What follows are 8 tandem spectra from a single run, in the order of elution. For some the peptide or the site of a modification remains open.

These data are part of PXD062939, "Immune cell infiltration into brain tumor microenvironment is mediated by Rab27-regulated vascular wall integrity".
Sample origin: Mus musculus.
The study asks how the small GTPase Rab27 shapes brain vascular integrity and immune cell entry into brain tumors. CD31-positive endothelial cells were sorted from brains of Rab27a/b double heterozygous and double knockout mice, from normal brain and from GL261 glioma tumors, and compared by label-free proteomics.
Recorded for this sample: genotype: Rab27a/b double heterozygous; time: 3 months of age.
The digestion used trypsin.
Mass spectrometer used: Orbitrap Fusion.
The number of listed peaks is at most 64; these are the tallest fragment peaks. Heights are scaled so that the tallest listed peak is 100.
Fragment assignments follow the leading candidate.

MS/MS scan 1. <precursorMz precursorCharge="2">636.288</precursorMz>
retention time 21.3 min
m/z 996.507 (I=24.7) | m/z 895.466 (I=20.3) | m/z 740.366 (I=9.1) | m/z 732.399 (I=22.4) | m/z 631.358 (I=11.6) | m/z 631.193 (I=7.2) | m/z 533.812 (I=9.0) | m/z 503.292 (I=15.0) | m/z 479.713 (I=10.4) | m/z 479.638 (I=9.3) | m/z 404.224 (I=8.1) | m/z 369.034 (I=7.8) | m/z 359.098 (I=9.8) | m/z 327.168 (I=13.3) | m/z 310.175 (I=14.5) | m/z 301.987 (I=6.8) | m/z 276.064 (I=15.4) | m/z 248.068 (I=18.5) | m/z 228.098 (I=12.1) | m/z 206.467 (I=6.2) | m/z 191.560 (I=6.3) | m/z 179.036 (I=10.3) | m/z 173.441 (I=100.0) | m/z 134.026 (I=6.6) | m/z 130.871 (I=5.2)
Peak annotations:
404.224 y3 +QTR
503.292 y4 +V
631.358 y5 +Q
732.399 y6 +T
895.466 y7 +Y
996.507 y8 +T
276.064 b2 +NC[+58.0055]
359.098 b3-H2O
248.068 a2
Proposed peptides: {"NC[+58.0055]TYTQVQTR": 0.90}
Measured neutral mass: 1270.561 Da

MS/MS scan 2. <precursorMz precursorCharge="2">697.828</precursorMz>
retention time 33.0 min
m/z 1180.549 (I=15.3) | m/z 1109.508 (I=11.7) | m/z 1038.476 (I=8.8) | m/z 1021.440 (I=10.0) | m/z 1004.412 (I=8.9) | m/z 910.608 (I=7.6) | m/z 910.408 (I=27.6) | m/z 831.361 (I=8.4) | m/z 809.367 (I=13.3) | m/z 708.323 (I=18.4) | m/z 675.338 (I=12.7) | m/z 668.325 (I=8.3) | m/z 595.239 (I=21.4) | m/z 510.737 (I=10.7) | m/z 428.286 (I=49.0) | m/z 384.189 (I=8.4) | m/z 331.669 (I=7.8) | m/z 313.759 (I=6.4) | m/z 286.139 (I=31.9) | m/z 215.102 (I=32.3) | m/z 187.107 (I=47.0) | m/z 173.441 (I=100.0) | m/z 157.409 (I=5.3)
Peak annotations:
595.239 y5
708.323 y6 +L
809.367 y7 +T
910.408 y8 +T
1038.476 y9 +Q
1109.508 y10 +A
1180.549 y11 +A
215.102 b2 +DV
286.139 b3 +A
1021.440 y9-NH3
510.737 y9-H2O++
187.107 a2
Proposed peptides: {"DVAAQTTLGC[+58.0055]TEK": 0.90}
Measured neutral mass: 1393.641 Da

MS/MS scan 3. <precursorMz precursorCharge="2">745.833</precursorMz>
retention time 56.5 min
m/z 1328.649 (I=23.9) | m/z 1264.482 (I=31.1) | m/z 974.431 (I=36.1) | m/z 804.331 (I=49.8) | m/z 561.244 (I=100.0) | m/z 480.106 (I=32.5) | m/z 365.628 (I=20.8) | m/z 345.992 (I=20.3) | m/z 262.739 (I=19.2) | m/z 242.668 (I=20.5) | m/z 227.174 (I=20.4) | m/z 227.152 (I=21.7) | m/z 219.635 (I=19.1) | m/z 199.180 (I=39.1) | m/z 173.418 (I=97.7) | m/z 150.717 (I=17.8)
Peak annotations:
561.244 y4
804.331 y6 +QD
974.431 y8 +GL
1264.482 y10 +C[+58.0055]E
227.174 b2 +LL
199.180 a2
Proposed peptides: {"LLC[+58.0055]EGLQDPQC[+58.0055]R": 0.90}
Measured neutral mass: 1489.651 Da

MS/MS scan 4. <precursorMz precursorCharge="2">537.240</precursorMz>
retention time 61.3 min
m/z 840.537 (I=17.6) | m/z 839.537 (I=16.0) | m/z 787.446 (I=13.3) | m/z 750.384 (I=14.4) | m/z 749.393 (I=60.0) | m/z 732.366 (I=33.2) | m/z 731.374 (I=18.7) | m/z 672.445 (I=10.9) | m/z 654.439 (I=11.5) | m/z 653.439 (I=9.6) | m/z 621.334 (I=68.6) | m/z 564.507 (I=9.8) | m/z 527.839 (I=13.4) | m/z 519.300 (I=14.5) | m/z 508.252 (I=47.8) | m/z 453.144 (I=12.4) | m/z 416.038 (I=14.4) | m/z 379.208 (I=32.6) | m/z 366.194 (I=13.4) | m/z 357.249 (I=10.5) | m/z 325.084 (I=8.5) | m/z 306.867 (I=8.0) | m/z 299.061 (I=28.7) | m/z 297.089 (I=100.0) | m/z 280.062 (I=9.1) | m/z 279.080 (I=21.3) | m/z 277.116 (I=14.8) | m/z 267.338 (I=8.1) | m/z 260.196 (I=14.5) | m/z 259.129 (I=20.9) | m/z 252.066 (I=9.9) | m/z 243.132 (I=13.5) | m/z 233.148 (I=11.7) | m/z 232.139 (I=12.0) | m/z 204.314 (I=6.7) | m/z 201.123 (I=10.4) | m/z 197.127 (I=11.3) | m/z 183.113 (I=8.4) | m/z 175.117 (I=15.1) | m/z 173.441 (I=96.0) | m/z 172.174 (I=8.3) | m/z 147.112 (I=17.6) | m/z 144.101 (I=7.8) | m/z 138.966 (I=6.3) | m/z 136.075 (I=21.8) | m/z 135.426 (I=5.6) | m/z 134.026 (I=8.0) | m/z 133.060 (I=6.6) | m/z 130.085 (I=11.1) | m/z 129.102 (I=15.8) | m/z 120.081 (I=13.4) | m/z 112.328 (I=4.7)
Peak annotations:
175.117 y1 +R
232.139 y2 +G
379.208 y3 +F
508.252 y4 +E
621.334 y5 +L
749.393 y6 +Q
325.084 b2 +C[+58.0055]Y
453.144 b3 +Q
732.366 y6-NH3
366.194 y6-H2O++
134.026 a1
297.089 a2
243.132 internal-LE
277.116 internal-EF
120.081 imm(F)
136.075 imm(Y)
Proposed peptides: {"C[+58.0055]YQLEFGR": 0.90}
Measured neutral mass: 1072.465 Da

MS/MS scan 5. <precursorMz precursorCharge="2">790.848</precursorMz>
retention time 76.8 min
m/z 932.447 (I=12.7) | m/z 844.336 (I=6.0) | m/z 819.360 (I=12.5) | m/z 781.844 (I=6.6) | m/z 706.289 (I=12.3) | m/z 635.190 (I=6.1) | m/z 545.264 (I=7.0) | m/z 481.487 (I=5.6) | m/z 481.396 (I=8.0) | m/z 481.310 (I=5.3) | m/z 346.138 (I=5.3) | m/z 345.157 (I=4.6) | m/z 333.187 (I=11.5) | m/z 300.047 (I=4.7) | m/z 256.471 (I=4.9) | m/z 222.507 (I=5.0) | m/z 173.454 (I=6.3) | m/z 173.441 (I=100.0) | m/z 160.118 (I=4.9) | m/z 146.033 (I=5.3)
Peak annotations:
333.187 y3 +GTR
545.264 y5 +PD
706.289 y6 +C[+58.0055]
819.360 y7 +L
932.447 y8 +L
781.844 p-H2O++
Proposed peptides: {"QEDFELLC[+58.0055]PDGTR": 0.90}
Measured neutral mass: 1579.681 Da

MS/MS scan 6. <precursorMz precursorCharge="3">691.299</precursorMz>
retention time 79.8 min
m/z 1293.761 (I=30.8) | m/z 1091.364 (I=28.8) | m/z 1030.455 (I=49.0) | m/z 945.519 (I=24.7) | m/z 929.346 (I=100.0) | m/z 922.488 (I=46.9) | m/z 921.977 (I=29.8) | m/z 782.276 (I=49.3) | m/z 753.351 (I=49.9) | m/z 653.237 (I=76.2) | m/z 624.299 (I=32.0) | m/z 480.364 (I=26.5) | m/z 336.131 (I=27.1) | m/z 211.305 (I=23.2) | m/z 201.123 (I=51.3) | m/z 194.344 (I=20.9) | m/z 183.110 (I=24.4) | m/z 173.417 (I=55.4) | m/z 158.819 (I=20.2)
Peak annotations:
336.131 y2 +C[+58.0055]R
653.237 y5 +GME
782.276 y6 +E
929.346 y7 +F
624.299 b6
753.351 b7 +E
1030.455 b9 +YN
Proposed peptides: {"THNSALEYNIFEGMEC[+58.0055]R": 0.90}
Measured neutral mass: 2070.875 Da

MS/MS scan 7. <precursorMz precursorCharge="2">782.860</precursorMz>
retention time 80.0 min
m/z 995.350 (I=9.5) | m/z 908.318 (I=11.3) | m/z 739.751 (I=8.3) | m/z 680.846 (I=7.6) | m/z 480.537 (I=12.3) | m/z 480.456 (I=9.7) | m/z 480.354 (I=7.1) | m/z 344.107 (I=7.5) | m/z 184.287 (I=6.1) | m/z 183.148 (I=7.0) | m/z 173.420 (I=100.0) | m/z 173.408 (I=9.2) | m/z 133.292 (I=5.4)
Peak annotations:
908.318 y7
995.350 y8 +S
Proposed peptides: {"VIPLFSPQC[+58.0055]GEC[+58.0055]R": 0.60}
Measured neutral mass: 1563.705 Da

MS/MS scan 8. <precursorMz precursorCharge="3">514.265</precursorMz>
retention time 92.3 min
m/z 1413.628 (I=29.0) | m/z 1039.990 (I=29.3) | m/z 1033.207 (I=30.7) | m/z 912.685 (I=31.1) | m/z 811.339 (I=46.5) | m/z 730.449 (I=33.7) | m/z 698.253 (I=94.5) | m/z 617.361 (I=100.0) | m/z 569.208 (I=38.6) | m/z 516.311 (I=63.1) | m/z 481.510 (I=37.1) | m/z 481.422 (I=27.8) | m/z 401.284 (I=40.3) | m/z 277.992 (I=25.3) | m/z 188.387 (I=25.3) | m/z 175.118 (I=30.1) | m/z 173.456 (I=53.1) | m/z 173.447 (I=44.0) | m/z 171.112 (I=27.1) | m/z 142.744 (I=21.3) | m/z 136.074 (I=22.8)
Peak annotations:
175.118 y1 +R
401.284 y3 +LL
516.311 y4 +D
617.361 y5 +T
730.449 y6 +I
569.208 b5
698.253 b6 +E
811.339 b7 +I
Proposed peptides: {"C[+58.0055]QHAAEIITDLLR": 0.90}
Measured neutral mass: 1539.773 Da